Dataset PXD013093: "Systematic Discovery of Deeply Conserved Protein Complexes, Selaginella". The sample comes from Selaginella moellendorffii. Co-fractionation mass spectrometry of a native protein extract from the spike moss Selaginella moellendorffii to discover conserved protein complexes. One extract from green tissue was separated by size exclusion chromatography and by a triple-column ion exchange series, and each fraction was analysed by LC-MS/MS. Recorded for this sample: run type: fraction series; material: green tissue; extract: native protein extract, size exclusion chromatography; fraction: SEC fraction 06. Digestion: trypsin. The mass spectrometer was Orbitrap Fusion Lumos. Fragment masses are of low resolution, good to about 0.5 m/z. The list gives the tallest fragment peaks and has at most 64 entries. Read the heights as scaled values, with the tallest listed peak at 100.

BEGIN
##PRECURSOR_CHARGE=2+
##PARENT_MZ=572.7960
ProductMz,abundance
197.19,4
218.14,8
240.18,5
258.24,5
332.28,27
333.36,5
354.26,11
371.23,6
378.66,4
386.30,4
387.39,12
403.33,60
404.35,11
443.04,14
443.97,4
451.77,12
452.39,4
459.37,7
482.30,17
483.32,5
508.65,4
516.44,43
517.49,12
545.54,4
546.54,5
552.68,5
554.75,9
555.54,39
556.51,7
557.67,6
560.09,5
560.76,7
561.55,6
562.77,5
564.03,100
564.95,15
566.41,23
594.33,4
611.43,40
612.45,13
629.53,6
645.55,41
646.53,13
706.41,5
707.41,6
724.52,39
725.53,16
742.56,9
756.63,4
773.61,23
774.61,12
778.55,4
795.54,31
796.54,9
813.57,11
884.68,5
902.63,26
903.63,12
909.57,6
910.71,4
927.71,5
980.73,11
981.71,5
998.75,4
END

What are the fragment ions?
- 218.14: y2 +AK
- 332.28: y3 +N
- 403.33: y4 +A
- 516.44: y5 +L
- 645.55: y6 +E
- 773.61: y7 +Q
- 387.39: y7(2+)
- 902.63: y8 +E
- 451.77: y8(2+)
- 629.53: b5
- 742.56: b6 +L
- 813.57: b7 +A
- 927.71: b8 +N
- 386.30: y4-17
- 443.04: y8-18(2+)
- 354.26: b3-18
- 482.30: b4-18
- 611.43: b5-18
- 724.52: b6-18
- 795.54: b7-18
- 909.57: b8-18
- 564.03: parent-18(2+)
- 404.35: y4 isotope
- 517.49: y5 isotope
- 612.45: b5-18 isotope
- 646.53: y6 isotope
- 725.53: b6-18 isotope
- 774.61: y7 isotope
- 903.63: y8 isotope
- 910.71: b8-18 isotope

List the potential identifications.
ELEQELANAK
Confidence: secure

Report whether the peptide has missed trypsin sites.
It has none.